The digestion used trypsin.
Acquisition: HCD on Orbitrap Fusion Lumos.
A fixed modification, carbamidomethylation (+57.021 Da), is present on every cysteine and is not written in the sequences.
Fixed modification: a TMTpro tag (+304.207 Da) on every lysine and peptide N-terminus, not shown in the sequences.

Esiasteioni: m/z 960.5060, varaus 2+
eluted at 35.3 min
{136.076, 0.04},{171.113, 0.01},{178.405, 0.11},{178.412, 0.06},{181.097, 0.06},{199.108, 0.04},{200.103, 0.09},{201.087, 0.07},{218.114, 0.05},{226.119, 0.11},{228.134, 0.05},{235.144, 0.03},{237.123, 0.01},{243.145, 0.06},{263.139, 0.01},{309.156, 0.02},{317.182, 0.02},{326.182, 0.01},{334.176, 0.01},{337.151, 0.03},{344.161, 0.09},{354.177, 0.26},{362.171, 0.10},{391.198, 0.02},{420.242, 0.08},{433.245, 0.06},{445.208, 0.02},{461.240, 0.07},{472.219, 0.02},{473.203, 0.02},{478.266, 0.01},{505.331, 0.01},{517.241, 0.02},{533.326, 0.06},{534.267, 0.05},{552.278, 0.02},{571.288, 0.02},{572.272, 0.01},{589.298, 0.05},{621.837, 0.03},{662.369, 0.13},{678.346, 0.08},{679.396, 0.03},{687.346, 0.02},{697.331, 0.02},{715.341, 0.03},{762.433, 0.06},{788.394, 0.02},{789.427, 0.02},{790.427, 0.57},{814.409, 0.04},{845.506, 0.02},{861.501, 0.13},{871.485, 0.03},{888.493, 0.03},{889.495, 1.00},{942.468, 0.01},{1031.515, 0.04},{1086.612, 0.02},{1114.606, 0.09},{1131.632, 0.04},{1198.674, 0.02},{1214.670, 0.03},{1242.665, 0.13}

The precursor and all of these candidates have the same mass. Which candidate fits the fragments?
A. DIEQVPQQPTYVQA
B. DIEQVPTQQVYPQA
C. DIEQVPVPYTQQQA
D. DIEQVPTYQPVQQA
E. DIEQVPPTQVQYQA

Candidate A, DIEQVPQQPTYVQA. b and y ions that find a matching peak: 11 for A, 7 for B, 7 for C, 7 for D and 7 for E.

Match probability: 99%
Assignments: 136.076 -> Y immonium, 171.113 -> int PT-28, 181.097 -> int PT-18, 199.108 -> int PT, 200.103 -> y2-18, 201.087 -> y2-17, 218.114 -> y2, 226.119 -> int PQ, 228.134 -> int QV, 235.144 -> int YV-28, 263.139 -> int YV, 317.182 -> y3, 344.161 -> int PTY-18, 354.177 -> int PQQ, 362.171 -> int PTY, 391.198 -> int YVQ, 420.242 -> b1, 461.240 -> int PTYV, 505.331 -> a2, 533.326 -> b2, 552.278 -> int PQQPT, 589.298 -> int PTYVQ, 662.369 -> b3, 678.346 -> y6, 715.341 -> int PQQPTY, 762.433 -> a4, 788.394 -> y7-18, 790.427 -> b4, 861.501 -> a5, 871.485 -> b5-18, 889.495 -> b5, 1031.515 -> y9, 1086.612 -> a7, 1114.606 -> b7, 1214.670 -> a8, 1242.665 -> b8